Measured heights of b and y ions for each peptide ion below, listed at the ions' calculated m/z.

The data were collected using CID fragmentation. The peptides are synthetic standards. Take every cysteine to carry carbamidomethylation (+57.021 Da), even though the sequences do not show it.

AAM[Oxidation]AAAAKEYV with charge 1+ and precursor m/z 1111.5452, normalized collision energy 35
361.15, 0.01 [b4] / 432.19, 0.05 [b5]
503.23, 0.20 [b6] / 538.29, 0.15 [y4]
574.27, 0.40 [b7] / 609.32, 0.14 [y5]
680.36, 0.11 [y6] / 702.36, 0.09 [b8]
751.40, 0.04 [y7] / 822.44, 0.07 [y8]
831.40, 0.78 [b9] / 969.47, 0.03 [y9]
994.47, 1.00 [b10]

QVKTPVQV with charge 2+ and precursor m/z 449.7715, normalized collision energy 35
228.13, 0.21 [b2] / 229.14, 0.14 [b4^2+]
246.14, 0.21 [y2] / 391.23, 1.00 [b7^2+]
442.27, 0.14 [y4] / 653.40, 0.21 [b6]
671.41, 0.14 [y6] / 781.46, 0.14 [b7]

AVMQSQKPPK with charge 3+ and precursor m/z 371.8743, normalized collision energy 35
171.11, 0.08 [b2] / 406.73, 0.02 [y7^2+]
472.26, 1.00 [y8^2+] / 521.79, 0.02 [y9^2+]

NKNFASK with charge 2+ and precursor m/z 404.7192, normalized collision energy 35
147.11, 0.10 [y1] / 226.63, 0.23 [y4^2+]
234.14, 0.15 [y2] / 243.15, 0.12 [b2]
252.63, 0.04 [b4^2+] / 305.18, 0.08 [y3]
347.70, 0.41 [y6^2+] / 357.19, 0.07 [b3]
452.25, 0.19 [y4] / 504.26, 0.03 [b4]
566.29, 1.00 [y5] / 575.29, 0.11 [b5]
662.33, 0.11 [b6] / 694.39, 0.07 [y6]